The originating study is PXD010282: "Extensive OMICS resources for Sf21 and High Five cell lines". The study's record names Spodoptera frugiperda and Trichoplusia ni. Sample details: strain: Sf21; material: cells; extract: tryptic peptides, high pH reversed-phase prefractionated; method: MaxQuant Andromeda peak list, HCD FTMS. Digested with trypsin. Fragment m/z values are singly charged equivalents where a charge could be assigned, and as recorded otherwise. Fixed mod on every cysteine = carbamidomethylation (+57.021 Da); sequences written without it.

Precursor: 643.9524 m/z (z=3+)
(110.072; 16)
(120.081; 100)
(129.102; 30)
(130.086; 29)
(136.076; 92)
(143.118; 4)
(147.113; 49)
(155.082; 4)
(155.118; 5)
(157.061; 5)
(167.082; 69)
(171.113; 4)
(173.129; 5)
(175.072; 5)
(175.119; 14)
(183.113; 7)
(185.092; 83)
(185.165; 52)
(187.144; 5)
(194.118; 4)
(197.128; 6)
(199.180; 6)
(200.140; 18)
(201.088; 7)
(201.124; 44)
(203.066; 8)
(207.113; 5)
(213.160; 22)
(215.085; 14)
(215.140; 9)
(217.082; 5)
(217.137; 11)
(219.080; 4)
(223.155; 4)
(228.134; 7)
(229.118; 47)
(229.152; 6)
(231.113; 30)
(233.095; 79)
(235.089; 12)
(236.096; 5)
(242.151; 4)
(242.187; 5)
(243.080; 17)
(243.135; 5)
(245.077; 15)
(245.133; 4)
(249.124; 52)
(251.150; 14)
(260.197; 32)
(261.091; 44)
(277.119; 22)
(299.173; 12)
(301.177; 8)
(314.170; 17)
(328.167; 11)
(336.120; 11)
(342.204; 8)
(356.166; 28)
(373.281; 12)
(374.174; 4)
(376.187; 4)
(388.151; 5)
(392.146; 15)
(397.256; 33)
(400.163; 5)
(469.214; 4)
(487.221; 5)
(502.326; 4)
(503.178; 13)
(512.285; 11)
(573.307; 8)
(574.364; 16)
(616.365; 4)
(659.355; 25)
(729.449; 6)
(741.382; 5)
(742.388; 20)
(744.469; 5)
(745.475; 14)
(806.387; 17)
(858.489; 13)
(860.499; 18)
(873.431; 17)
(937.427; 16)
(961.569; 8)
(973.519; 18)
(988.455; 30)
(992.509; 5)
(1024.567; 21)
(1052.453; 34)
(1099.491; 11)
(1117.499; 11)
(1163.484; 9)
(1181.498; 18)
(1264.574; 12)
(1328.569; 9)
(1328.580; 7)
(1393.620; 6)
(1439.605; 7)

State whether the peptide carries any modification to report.
Yes. Mods: oxidation on M10.

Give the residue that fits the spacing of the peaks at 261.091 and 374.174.
Taking the difference yields 113.083, in agreement with leucine or isoleucine (L/I), residue mass 113.084.

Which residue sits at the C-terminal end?
The residue is lysine (K).

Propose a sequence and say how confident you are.
1) EMIVEFEDMM(+15.99)FDHLK (almost certain, 98%)

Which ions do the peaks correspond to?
[(110.07, "immonium H"), (120.08, "immonium F"), (129.10, "y1-H2O"), (130.09, "y1-NH3"), (147.11, "y1"), (233.10, "a2"), (242.19, "y2-H2O"), (243.08, "b2-H2O"), (260.20, "y2"), (261.09, "b2"), (342.20, "IVE internal"), (356.17, "b3-H2O"), (374.17, "b3"), (376.19, "VEF internal"), (392.15, "FED internal"), (397.26, "y3"), (400.16, "FDH internal"), (469.21, "y7^2"), (512.29, "y4"), (659.36, "y5"), (742.39, "y6-CH4SO"), (806.39, "y6"), (873.43, "y7-CH4SO"), (937.43, "y7"), (988.46, "y8-CH4SO"), (1052.45, "y8"), (1117.50, "y9-CH4SO"), (1163.48, "y9-H2O"), (1181.50, "y9"), (1264.57, "y10-CH4SO"), (1328.57, "y10"), (1439.61, "y11-H2O")]

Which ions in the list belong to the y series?
y1, y2, y3, y4, y5, y6, y7, y8, y9 and y10.

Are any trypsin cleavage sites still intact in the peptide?
No missed cleavages.

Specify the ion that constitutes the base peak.
The peak at m/z 120.081 is the ion immonium F, which here means the immonium ion of phenylalanine.